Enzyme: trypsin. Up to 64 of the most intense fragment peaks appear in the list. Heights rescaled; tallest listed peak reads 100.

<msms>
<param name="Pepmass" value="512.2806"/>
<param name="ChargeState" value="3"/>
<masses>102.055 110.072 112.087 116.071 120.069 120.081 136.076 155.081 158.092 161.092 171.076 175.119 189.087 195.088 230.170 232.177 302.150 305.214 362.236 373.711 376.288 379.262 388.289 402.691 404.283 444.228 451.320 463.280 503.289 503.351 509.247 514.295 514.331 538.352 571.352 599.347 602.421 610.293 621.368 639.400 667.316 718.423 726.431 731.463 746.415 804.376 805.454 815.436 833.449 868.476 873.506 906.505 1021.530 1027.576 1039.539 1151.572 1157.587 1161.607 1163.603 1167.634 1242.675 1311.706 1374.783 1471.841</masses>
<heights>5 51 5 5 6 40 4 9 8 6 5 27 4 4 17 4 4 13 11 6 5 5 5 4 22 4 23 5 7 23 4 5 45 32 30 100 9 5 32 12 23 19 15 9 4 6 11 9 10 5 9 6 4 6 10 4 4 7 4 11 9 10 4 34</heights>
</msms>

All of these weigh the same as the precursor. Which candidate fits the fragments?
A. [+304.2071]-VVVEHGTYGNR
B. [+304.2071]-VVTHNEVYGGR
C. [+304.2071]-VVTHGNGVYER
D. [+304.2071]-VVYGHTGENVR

A fits best. For the b and y ions, the match counts are 11 for A, 3 for B, 3 for C and 3 for D.

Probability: 0.99
Ion assignments:
102.055	imm E
110.072	imm H
112.087	imm R-NH3
136.076	imm Y
158.092	y(1)-NH3
175.119	y(1)
305.214	whole tag
376.288	a(1)
402.691	y(7)^2
404.283	b(1)
463.280	b(6)^2
503.351	b(2)
509.247	y(4)
602.421	b(3)
610.293	y(5)
667.316	y(6)
731.463	b(4)
804.376	y(7)